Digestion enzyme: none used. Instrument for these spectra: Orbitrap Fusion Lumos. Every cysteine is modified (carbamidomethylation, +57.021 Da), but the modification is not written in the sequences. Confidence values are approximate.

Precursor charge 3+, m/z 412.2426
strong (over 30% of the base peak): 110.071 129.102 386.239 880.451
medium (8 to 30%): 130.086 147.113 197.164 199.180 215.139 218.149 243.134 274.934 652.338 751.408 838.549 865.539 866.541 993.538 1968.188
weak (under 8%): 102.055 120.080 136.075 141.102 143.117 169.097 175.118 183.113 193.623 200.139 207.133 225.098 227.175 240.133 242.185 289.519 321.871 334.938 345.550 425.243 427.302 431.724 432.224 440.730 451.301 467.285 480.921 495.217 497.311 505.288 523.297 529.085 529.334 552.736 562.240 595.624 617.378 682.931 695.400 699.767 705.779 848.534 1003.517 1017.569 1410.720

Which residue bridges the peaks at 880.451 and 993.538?
The interval measures 113.087 and matches leucine or isoleucine (L/I), residue mass 113.084.

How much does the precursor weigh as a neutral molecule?
1233.706 Da, from (m/z − 1.00728) × 3.

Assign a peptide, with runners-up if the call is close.
KLLEVEHPAAK
ID confidence: 0.99

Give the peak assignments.
102.06 = Imm-E, 110.07 = Imm-H, 129.10 = y1-H2O+, 130.09 = y1-NH3+, 147.11 = y1+, 193.62 = y4++, 200.14 = y2-H2O+, 218.15 = y2+, 240.13 = internal PAA, 242.19 = b2+, 386.24 = y4+, 425.24 = b7++, 431.72 = y8-H2O++, 440.73 = y8++, 467.29 = b4-NH3+, 495.22 = internal EVEH, 523.30 = y5+, 652.34 = y6+, 695.40 = b6-NH3+, 751.41 = y7+, 880.45 = y8+, 993.54 = y9+, 1017.57 = b9+